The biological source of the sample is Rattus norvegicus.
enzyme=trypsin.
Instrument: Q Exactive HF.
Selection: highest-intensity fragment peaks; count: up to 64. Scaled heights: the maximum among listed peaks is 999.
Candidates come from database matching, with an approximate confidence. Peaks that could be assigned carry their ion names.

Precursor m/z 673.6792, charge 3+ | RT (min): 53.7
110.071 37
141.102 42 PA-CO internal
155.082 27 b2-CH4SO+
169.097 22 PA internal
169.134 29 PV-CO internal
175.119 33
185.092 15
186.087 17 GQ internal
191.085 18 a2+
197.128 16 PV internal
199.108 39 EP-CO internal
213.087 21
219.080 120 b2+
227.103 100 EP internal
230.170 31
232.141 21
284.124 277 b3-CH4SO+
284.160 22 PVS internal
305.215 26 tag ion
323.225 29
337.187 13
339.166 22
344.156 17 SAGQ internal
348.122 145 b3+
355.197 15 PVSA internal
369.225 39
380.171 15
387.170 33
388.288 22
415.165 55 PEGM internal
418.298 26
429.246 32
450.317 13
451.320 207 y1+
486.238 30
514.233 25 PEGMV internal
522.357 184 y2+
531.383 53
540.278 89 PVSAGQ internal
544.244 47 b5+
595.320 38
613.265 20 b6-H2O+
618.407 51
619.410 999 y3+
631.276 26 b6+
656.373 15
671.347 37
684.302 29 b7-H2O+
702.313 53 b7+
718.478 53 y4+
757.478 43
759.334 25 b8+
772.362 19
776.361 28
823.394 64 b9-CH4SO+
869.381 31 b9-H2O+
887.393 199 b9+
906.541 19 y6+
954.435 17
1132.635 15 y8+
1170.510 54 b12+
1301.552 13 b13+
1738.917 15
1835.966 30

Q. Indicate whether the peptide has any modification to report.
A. Yes, modified as follows: oxidation on M1 and a TMTpro tag on K17.

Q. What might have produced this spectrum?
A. M[Oxidation]AEPVSAGQPEGMVPAK[TMTpro]
P(correct): 0.99
Competing matches: none close

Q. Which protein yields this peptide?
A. G protein-regulated inducer of neurite outgrowth 1 (Gprin1, A0A8I6AJM0), residues 312 to 328.

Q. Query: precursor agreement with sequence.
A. +1.0 ppm, based on a calculated m/z of 673.6785.